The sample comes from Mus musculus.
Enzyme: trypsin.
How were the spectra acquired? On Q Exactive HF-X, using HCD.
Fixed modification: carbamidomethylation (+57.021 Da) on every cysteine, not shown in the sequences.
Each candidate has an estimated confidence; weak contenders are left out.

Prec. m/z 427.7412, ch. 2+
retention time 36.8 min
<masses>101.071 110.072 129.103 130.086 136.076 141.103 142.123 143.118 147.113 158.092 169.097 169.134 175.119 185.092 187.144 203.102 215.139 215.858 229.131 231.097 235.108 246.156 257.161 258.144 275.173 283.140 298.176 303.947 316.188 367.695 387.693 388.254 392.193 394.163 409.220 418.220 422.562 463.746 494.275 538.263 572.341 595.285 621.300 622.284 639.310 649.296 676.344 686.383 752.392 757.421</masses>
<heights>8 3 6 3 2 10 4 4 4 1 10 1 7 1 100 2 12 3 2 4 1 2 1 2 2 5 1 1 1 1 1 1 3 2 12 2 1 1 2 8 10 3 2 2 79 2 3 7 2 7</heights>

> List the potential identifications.
PANPSLQK [0.99]

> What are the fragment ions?
mz,ion
169.10,b2
572.34,y5
141.10,a2
101.07,Imm-Q
686.38,y6
757.42,y7
129.10,y1-H2O
283.14,b3
147.11,y1
130.09,y1-NH3
258.14,y2-NH3
275.17,y2
388.25,y3
257.16,y2-H2O

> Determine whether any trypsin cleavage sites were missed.
There are none.

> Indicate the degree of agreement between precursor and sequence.
The m/z calculates to 427.7402, so the error is +2.4 ppm.